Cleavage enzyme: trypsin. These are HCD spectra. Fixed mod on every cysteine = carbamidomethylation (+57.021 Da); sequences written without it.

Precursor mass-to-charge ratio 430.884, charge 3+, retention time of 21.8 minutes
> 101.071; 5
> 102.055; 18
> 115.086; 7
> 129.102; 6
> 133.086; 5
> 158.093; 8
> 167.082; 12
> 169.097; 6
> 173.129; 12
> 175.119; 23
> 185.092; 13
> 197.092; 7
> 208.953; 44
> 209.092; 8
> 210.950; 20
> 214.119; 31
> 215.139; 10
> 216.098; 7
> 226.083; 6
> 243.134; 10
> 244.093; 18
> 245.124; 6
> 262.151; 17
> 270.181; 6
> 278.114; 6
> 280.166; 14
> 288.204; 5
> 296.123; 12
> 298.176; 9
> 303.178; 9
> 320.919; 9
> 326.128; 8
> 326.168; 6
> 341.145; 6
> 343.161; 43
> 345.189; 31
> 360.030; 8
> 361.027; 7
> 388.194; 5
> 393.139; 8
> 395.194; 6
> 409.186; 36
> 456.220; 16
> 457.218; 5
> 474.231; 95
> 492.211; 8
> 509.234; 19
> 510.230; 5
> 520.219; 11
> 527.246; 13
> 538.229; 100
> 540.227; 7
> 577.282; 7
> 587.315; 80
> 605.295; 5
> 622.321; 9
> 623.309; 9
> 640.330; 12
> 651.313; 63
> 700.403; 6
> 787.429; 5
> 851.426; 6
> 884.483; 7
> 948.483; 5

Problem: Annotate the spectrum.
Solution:
m/z 102.055: E immonium
m/z 158.093: y1-NH3
m/z 167.082: PS-H2O internal
m/z 175.119: y1
m/z 185.092: PS internal
m/z 197.092: b2-NH3
m/z 214.119: b2
m/z 215.139: LE-CO internal
m/z 216.098: NE-CO internal
m/z 226.083: NE-H2O internal
m/z 243.134: LE internal
m/z 244.093: NE internal
m/z 245.124: y2-NH3
m/z 262.151: y2
m/z 280.166: PSI-H2O internal
m/z 298.176: PSI internal
m/z 341.145: NEP internal
m/z 343.161: b3
m/z 345.189: y3-CH4SO
m/z 409.186: y3
m/z 474.231: y4-CH4SO
m/z 509.234: b5-H2O
m/z 520.219: y4-H2O
m/z 527.246: b5
m/z 538.229: y4
m/z 587.315: y5-CH4SO
m/z 622.321: b6-H2O
m/z 623.309: b6-NH3
m/z 640.330: b6
m/z 651.313: y5
m/z 700.403: y6-CH4SO
m/z 787.429: y7-CH4SO
m/z 851.426: y7
m/z 884.483: y8-CH4SO
m/z 948.483: y8

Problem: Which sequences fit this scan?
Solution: VNEPSILEM(+15.99)SR
Probability correct: 99%

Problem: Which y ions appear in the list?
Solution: y1, y2, y3, y4, y5, y7 and y8.

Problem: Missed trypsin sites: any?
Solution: None were missed.

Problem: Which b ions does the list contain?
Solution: b2, b3, b5 and b6.

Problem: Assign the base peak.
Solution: The peak at m/z 538.229 is y4: the last 4 residues (EMSR), charge 1+.